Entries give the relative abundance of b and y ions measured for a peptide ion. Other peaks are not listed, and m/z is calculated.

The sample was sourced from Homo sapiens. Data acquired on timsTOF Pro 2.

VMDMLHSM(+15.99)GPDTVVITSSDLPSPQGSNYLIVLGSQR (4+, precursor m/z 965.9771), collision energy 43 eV
386.7374 802 y7++
390.2096 434 y3
447.2310 884 y4
560.3151 663 y5
615.7512 917 b11++
659.3835 975 y6
765.3435 966 b14++
766.4150 876 y14++
772.4676 459 y7
821.8855 557 b15++
858.4574 999 y16++
885.5516 491 y8
1059.5449 524 y20++
1529.6797 434 b14

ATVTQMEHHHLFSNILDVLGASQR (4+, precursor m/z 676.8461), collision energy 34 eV
175.1190 25 y1
316.1797 354 y6++
373.2082 194 b4
390.2096 271 y3
461.2467 127 y4
501.2668 127 b5
518.2681 999 y5
631.3522 385 y6
643.3090 271 b11++
716.8431 285 b12++
730.4206 138 y7
817.3806 238 b14++
845.4476 285 y8
873.9227 249 b15++
898.4088 61 b8
930.4647 172 b16++
987.9781 545 b17++
1035.4677 94 b9
1037.5123 246 b18++
1094.0544 158 b19++
1432.6791 25 b12

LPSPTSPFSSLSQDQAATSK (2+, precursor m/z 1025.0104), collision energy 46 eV
298.1761 999 b3
335.1925 860 y3
477.2668 682 y5
496.2766 544 b5
583.3086 950 b6
605.3253 821 y6
720.3522 425 y7
827.4298 307 b8
935.4429 772 y9
1048.5270 554 y10
1114.5779 445 b11
1222.5909 326 y12
1369.6594 356 y13
1466.7122 406 y14

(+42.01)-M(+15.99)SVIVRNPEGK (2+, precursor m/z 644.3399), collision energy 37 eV
376.1537 999 b3
489.2378 626 b4
588.3062 401 b5
700.3737 248 y6
799.4421 248 y7
912.5261 406 y8